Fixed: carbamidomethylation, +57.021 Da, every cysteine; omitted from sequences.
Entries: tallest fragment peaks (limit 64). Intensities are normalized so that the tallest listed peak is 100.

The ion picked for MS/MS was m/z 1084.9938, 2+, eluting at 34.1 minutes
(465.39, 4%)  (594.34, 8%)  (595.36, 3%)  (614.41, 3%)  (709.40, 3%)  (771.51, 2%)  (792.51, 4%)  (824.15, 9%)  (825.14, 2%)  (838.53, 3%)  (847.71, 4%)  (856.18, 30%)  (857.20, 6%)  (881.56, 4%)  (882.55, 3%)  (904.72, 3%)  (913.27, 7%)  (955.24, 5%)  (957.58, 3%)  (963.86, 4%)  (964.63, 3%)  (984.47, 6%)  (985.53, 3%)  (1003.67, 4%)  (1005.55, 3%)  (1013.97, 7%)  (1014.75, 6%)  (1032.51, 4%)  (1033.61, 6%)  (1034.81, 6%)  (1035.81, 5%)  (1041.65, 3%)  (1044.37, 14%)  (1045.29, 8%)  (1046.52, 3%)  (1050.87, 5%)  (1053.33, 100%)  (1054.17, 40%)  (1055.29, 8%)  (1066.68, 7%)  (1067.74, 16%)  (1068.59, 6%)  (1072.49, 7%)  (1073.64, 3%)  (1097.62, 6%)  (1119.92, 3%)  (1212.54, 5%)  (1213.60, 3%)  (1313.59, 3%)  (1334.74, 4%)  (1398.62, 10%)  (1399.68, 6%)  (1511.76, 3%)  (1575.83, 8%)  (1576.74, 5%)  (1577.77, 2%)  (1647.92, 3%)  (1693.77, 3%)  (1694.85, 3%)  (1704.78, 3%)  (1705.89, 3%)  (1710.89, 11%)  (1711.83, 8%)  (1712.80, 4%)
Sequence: AATTNPSQGEDLKM[+15.9949]DEGNFK
Estimated probability: 99%
Modifications: oxidation on M14
Calculated monoisotopic mass: 2167.9692 Da
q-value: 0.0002
Species: Mus musculus
Measured neutral mass: 2167.973 Da
Order not fixed by the main ion series: T3-N5, P6-Q8, G9-E10, G17-K20
Assigned peaks: 465.39 -> y4 | 594.34 -> y5 | 709.40 -> y6 | 984.47 -> y8 | 1097.62 -> y9 | 1212.54 -> y10 | 1398.62 -> y12 | 1710.89 -> y15 | 856.18 -> y15++ | 1013.97 -> y18++ | 771.51 -> b8 | 957.58 -> b10 | 1072.49 -> b11 | 1313.59 -> b13 | 1575.83 -> b15 | 1704.78 -> b16 | 1693.77 -> y15-NH3 | 595.36 -> y5 isotope | 985.53 -> y8 isotope | 1073.64 -> b11 isotope | 1213.60 -> y10 isotope | 1399.68 -> y12 isotope | 1576.74 -> b15 isotope | 1694.85 -> y15-NH3 isotope | 1705.89 -> b16 isotope | 1711.83 -> y15 isotope

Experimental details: Source organism: Mus musculus. Sample conditions: run type: fraction series; material: brain; extract: whole proteome, in-gel tryptic digest; fraction: 3. Cleaved with trypsin. Setup: LTQ Orbitrap, CID. Fragments were measured at unit resolution, so match them within 0.5 m/z.